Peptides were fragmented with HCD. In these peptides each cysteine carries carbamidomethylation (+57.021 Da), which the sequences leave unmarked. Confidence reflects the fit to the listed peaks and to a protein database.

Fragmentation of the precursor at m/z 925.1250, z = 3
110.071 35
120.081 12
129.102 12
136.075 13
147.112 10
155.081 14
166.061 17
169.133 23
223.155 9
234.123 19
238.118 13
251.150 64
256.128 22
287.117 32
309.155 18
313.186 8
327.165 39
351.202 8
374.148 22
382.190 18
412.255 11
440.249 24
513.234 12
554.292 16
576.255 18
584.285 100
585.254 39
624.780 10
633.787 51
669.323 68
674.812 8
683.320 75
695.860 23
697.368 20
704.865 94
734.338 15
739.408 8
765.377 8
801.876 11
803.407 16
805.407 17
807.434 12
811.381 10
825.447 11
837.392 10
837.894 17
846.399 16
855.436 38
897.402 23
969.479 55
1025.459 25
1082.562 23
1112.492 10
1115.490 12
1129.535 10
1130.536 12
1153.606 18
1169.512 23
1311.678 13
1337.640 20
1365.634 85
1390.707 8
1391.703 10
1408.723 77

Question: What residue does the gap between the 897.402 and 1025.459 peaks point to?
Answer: The separation is 128.057, consistent with glutamine (Q) at residue mass 128.059.

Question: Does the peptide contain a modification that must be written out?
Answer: Nope.

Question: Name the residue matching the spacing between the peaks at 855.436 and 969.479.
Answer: The spacing of 114.043 matches asparagine (N), whose residue mass is 114.043.

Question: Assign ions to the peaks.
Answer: 287.117 (y2 +HM), 374.148 (y3 +S), 584.285 (y5 +PL), 697.368 (y6 +L), 855.436 (y8 +GT), 969.479 (y9 +N), 1082.562 (y10 +I), 1153.606 (y11 +A), 1311.678 (y13 +GT), 1408.723 (y14 +P), 704.865 (y14^2+), 251.150 (b2 +LH), 382.190 (b3 +M), 734.338 (b6 +SQH), 897.402 (b7 +Y), 1025.459 (b8 +Q), 513.234 (b8^2+), 1112.492 (b9 +S), 1169.512 (b10 +G), 633.787 (b11^2+ +P), 1365.634 (b12 +V), 683.320 (b12^2+), 846.399 (b16^2+), 1390.707 (y14-H2O), 1391.703 (y14-NH3), 695.860 (y14-H2O^2+), 576.255 (b10-H2O^2+), 624.780 (b11-H2O^2+), 674.812 (b12-NH3^2+), 801.876 (b15-H2O^2+), 837.392 (b16-H2O^2+), 837.894 (b16-NH3^2+), 223.155 (a2), 1337.640 (a12), 155.081 (internal-GP), 238.118 (internal-PGT-H2O), 256.128 (internal-PGT), 327.165 (internal-PGTA), 351.202 (internal-GPVP), 440.249 (internal-PGTAI), 554.292 (internal-PGTAIN), 110.071 (imm H), 136.075 (imm Y)

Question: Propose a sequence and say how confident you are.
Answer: LHMSQHYQSGPVPGTAINGTLPLSHM
Estimated probability: 99%

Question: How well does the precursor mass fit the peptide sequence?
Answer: The expected m/z is 925.1231, making the error +2.0 ppm.

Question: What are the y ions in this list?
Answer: y2, y3, y5, y6, y8, y9, y10, y11, y13 and y14.

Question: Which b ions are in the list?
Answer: b2, b3, b6, b7, b8, b9, b10, b11, b12 and b16.

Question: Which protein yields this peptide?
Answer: Transcription factor SOX-2 (SOX2, P48431), residues 292 to 317.